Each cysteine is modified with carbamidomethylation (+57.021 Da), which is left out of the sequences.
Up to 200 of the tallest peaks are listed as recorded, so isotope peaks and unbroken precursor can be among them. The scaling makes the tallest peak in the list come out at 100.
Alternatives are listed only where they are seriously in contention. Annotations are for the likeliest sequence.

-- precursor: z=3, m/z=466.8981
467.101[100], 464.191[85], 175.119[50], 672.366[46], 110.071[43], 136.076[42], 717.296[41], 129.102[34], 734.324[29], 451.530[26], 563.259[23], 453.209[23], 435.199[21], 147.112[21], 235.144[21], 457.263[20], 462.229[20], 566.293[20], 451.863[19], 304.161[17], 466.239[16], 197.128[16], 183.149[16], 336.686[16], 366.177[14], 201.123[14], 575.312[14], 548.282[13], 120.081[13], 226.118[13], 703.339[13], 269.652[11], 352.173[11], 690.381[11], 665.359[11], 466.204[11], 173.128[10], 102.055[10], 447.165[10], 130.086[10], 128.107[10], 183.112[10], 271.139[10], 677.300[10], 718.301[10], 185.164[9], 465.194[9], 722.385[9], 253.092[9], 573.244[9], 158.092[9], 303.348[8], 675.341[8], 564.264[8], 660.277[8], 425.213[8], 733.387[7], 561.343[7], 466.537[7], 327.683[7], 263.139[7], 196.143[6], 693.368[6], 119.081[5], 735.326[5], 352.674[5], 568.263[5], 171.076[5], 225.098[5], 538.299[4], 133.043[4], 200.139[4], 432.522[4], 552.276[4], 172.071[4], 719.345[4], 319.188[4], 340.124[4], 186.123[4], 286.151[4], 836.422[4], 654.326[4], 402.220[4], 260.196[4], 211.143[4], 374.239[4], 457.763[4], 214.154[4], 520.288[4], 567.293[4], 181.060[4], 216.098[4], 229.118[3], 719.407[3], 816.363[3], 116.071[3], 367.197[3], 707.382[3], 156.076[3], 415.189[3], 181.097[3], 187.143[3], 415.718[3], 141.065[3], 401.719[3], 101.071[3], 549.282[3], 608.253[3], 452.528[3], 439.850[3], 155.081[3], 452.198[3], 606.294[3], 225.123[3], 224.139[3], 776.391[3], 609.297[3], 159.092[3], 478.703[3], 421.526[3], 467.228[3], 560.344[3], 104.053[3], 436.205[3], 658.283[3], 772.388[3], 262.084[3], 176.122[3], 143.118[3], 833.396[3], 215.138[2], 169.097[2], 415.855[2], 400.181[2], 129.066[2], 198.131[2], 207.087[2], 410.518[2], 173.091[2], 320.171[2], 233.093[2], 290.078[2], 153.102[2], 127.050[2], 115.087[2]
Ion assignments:
imm E 102.055
imm H 110.071
imm C(cam) 133.043
y1-NH3 158.092
internal GN 172.071
y1 175.119
y1+i 176.122
a2 201.123
internal HS-H2O 207.087
internal HS 225.098
b2 229.118
internal DH 253.092
internal CE-CO 262.084
internal VGN 271.139
y2-H2O 286.151
internal CE 290.078
y2 304.161
internal DHS 340.124
b3 366.177
a4 425.213
b4-H2O 435.199
b4-H2O+i 436.205
y3-NH3 447.165
b4 453.209
y3 464.191
y3+i 465.194
a5 538.299
b5-H2O 548.282
b5-H2O+i 549.282
y4 563.259
y4+i 564.264
b5 566.293
b5+i 567.293
y5-NH3 660.277
b6 665.359
y5 677.300
y6-NH3 717.296
y6-NH3+i 718.301
b7 722.385
y6 734.324
y6+i 735.326
y7-NH3 816.363
y7 833.396
b8 836.422
Shortlist:
1. IDHSLVGNVCER - 99%
Calculated mass: 1397.6721 Da
Explained intensity: 41%
Bonds covered: 10 of 11
Observed mass: 1397.672 Da
Order taken from the database: I1-D2

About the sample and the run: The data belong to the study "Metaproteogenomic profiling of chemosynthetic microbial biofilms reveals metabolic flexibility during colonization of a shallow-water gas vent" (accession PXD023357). The sample: organism: microbial mat metagenome (Epsilon- and Gammaproteobacteria); material: filamentous microbial biofilm; setting: shallow-water marine gas vent, about 3 m depth; extract: total protein, Laemmli buffer and urea, in-gel trypsin digest; method: label-free nanoLC-MS/MS, C18, Q Exactive HF, data-dependent acquisition. Digested with trypsin.